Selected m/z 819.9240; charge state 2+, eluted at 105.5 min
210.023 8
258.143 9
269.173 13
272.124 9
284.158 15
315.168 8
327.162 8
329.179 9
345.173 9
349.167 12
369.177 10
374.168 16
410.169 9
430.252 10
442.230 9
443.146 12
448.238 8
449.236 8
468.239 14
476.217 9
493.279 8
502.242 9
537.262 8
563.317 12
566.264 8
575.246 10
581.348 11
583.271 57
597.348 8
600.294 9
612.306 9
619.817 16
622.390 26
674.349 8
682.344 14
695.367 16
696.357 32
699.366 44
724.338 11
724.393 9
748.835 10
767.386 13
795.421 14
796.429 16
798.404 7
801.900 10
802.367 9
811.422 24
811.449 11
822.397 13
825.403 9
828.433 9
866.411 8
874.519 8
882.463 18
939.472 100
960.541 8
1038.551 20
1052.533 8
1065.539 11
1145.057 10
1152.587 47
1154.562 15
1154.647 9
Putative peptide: TGVDINVGSALYVSDK picked at isotope +1 (0.90)
Modifications: none; Molecular formula: C71H116N18O26; Bond coverage: 9 of 15; Measured neutral mass: 1637.833 Da (M+1 peak)
Fragment ions:
  258.143 b3
  272.124 internal-GVD
  329.179 internal-GSAL
  349.167 y3
  442.230 internal-VDIN
  448.238 y4
  468.239 b5-H2O
  583.271 b6-NH3
  600.294 b6
  682.344 b7-NH3
  699.366 b7
  724.393 y6
  795.421 y7
  796.429 y7 iso1
  825.403 b9-H2O
  882.463 y8
  939.472 y9
  1038.551 y10
  1152.587 y11

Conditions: Digestion of the proteins employed trypsin. Instrument for these spectra: timsTOF Pro.